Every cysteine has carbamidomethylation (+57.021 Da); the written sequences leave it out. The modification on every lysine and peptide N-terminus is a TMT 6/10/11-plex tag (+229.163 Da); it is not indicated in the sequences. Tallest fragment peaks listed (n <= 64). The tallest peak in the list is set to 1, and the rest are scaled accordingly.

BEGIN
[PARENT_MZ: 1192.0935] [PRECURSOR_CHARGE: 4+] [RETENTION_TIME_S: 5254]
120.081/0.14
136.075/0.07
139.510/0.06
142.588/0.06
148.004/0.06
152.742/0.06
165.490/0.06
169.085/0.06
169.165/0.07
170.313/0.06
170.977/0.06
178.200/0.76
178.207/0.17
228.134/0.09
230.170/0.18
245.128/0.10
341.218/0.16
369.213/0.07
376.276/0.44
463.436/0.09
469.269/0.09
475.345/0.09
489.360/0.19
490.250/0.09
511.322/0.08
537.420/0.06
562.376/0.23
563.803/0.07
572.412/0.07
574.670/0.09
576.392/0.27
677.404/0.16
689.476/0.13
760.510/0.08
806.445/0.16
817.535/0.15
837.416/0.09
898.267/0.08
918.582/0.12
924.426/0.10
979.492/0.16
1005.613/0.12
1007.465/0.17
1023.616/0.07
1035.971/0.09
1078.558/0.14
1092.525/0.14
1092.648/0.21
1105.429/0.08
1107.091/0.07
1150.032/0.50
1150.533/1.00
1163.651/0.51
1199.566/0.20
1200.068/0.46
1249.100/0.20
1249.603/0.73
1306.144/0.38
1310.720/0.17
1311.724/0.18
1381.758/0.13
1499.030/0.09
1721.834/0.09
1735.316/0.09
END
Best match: unknown

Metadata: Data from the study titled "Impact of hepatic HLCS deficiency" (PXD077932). The origin of the sample is Mus musculus. The proteins underwent trypsin digestion. For these measurements the instrument was Orbitrap Fusion Lumos and fragmentation was done by HCD.